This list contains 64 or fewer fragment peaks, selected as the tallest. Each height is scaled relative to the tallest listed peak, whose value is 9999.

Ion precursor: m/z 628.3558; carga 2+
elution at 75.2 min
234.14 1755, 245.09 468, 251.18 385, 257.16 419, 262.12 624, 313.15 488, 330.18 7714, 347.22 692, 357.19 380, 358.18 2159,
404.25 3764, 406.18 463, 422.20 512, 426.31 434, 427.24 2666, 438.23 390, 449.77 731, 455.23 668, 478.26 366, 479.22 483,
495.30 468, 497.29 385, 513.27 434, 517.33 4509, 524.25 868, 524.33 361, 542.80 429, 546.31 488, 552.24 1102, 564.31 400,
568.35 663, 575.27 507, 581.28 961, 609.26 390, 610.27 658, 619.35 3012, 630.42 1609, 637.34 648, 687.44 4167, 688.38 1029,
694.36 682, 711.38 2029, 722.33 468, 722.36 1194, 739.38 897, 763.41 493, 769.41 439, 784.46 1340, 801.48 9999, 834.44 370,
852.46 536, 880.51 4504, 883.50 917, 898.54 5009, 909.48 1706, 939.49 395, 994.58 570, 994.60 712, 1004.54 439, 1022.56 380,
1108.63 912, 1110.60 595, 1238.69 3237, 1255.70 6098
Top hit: FN(-17.03)LPNGLLGISK - 0.55
Measured neutral mass: 1254.697 Da
Annotation: [(234.14, "y2"), (245.09, "b2"), (330.18, "a3"), (347.22, "y3"), (358.18, "b3"), (404.25, "y4"), (422.20, "int. N(-17.03)LPN"), (427.24, "a4"), (449.77, "y9^2+"), (455.23, "b4"), (517.33, "y5"), (546.31, "y11-NH3^2+"), (552.24, "b5-NH3"), (609.26, "b6-NH3"), (619.35, "parent-H2O^2+"), (630.42, "y6"), (687.44, "y7"), (711.38, "a7"), (722.36, "b7-NH3"), (739.38, "b7"), (784.46, "y8-NH3"), (801.48, "y8"), (834.44, "b8-H2O"), (852.46, "b8"), (880.51, "y9-H2O"), (898.54, "y9"), (909.48, "b9"), (994.60, "y10-NH3"), (1004.54, "b10-H2O"), (1022.56, "b10"), (1108.63, "y11"), (1255.70, "parent")]

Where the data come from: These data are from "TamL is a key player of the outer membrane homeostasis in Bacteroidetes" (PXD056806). Species of origin: Flavobacterium johnsoniae. Recorded for this sample: medium: CYE medium. The peptides result from digestion with trypsin. Acquisition was done on timsTOF Pro.